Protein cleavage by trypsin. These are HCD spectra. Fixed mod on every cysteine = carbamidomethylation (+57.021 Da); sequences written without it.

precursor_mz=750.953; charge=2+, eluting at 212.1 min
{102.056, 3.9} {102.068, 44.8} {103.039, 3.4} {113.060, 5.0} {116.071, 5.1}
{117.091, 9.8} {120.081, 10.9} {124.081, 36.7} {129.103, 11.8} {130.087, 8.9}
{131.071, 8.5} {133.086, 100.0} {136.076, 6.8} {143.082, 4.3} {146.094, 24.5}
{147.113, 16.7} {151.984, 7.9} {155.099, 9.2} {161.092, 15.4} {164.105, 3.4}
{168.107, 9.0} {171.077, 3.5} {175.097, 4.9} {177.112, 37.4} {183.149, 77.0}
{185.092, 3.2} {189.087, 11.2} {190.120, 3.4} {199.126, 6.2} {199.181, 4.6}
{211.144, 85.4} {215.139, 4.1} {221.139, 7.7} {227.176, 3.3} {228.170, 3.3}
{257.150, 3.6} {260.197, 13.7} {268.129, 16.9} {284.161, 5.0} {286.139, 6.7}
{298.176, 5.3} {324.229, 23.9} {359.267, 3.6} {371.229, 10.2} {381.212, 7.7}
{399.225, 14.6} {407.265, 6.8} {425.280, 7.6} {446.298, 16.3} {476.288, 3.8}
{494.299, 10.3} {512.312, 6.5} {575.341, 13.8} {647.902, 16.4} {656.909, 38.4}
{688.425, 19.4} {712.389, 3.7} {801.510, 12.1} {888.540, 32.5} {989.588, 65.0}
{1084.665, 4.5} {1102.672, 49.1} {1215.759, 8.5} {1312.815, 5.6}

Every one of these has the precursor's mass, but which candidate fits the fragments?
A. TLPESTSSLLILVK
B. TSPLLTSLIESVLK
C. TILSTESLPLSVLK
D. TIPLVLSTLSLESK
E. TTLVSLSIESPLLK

Choose B, TSPLLTSLIESVLK.

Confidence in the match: 0.99
Peak assignments:
| m/z | ion |
|---|---|
| 102.06 | Imm-E |
| 129.10 | y1-H2O |
| 130.09 | y1-NH3 |
| 147.11 | y1 |
| 161.09 | a2 |
| 171.08 | b2-H2O |
| 183.15 | int. PL-CO |
| 185.09 | int. SP |
| 189.09 | b2 |
| 199.18 | int. LL-CO |
| 211.14 | int. PL |
| 215.14 | int. LT |
| 227.18 | int. LL |
| 260.20 | y2 |
| 268.13 | b3-H2O |
| 286.14 | b3 |
| 298.18 | int. SPL |
| 324.23 | int. PLL |
| 359.27 | y3 |
| 371.23 | a4 |
| 381.21 | b4-H2O |
| 399.23 | b4 |
| 425.28 | int. PLLT |
| 446.30 | y4 |
| 494.30 | b5-H2O |
| 512.31 | b5 |
| 575.34 | y5 |
| 647.90 | y12-H2O(2+) |
| 656.91 | y12(2+) |
| 688.43 | y6 |
| 801.51 | y7 |
| 888.54 | y8 |
| 989.59 | y9 |
| 1084.67 | y10-H2O |
| 1102.67 | y10 |
| 1215.76 | y11 |
| 1312.82 | y12 |